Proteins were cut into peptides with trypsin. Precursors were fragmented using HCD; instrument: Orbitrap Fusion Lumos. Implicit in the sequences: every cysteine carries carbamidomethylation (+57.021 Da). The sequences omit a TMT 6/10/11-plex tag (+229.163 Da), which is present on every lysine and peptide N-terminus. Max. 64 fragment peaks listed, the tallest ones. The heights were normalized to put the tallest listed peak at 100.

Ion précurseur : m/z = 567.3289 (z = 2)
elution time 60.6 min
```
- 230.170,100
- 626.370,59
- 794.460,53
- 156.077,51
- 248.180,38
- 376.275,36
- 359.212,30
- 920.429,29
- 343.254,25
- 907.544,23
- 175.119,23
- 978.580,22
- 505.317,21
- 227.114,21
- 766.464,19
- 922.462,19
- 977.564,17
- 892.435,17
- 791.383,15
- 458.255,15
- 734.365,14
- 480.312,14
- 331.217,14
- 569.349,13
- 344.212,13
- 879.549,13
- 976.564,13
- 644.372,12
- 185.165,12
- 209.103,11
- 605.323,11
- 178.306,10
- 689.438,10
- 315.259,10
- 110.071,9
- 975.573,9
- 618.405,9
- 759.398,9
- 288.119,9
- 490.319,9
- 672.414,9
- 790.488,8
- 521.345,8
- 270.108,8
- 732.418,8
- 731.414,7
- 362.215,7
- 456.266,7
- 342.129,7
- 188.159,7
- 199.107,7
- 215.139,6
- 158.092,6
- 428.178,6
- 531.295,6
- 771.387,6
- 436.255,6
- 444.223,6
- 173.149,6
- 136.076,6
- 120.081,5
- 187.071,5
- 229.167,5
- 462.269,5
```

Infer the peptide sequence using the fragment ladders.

The precursor at m/z 567.3289, charge 2+, has a neutral mass of 1132.643 Da.

For the b series, read from the N-terminus and start from a proton (1.007):
b1 359.212: +358.205 = E with the terminal +229.16
b2 456.266: +97.054 = P
b3 569.349: +113.083 = L/I
b4 626.370: +57.021 = G
b6 794.460: +168.090 = a mass that would fit A + P
b7 907.544: +113.084 = L/I
b8 978.580: +71.036 = A
From the last b ion to the whole peptide (MH+ - H2O): 137.06 = H

Partial sequence: EPLG<168.090>LAH. Any L could be I.

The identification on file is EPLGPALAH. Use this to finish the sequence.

PA accounts for the 168.090 gap (calc. 168.090).
The whole peptide comes to 1132.644 Da, against 1132.643 measured.

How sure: confident, 99%
Assigned peaks:
mz,ion
230.170,cleaved tag
626.370,b4
794.460,b6
156.077,y1
359.212,b1
907.544,b7
978.580,b8
227.114,y2
766.464,a6
331.217,a1
569.349,b3
879.549,a7
209.103,y2-H2O
110.071,imm(H)
456.266,b2
436.255,internal PLGPA